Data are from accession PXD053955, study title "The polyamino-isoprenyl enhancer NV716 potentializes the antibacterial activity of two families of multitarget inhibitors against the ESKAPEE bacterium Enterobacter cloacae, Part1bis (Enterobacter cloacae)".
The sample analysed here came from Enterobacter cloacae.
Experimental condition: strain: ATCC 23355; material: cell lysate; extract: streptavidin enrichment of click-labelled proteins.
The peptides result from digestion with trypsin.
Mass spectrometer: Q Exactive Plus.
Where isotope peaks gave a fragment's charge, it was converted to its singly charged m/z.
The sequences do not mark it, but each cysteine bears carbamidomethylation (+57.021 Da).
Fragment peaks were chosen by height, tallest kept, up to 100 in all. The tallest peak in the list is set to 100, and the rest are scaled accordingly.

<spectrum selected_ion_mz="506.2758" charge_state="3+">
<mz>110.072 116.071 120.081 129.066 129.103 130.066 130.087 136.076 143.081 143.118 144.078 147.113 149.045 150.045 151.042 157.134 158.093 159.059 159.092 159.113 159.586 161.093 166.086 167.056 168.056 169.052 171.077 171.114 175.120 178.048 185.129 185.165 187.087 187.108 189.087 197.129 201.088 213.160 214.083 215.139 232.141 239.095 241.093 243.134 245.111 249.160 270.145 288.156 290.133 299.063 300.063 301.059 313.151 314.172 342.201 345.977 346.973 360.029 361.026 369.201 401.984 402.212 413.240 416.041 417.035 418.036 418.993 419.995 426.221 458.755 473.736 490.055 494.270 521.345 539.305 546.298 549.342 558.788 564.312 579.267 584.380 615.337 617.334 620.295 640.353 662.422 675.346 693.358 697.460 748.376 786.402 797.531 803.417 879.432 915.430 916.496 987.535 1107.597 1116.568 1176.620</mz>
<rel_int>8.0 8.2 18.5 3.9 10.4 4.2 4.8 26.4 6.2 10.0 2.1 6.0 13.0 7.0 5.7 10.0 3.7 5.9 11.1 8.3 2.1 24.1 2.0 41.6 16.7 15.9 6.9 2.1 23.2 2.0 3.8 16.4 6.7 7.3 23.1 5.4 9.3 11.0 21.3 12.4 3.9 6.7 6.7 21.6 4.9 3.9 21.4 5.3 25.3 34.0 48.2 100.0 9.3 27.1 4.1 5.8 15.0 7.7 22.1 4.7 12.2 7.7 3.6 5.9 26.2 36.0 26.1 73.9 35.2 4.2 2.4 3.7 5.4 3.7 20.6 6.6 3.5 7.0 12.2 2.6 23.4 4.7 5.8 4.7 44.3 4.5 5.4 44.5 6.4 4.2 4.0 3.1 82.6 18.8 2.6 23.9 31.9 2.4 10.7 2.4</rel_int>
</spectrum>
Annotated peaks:
175.120  y1 +R
232.141  y2 +G
369.201  y3 +H
426.221  y4 +G
539.305  y5 +L
640.353  y6 +T
803.417  y7 +Y
402.212  y7(2+)
916.496  y8 +I
458.755  y8(2+)
987.535  y9 +A
494.270  y9(2+)
1116.568  y10 +E
558.788  y10(2+)
615.337  y11(2+) +L
189.087  b2 +TS
288.156  b3 +V
158.093  y1-NH3
786.402  y7-NH3
171.077  b2-H2O
270.145  b3-H2O
161.093  a2
314.172  internal LEA
342.201  internal VLE
413.240  internal VLEA
110.072  imm. H
136.076  imm. Y
Interpretation: TSVLEAIYTLGHGR, 99%
Modified residues: none
Calculated monoisotopic mass: 1515.8045 Da
Matched intensity: 33%
Backbone bonds with an ion: 12 of 13
Protein: DNA replication and repair protein RecF (recF, A0A144QU27)
Residues: 37-50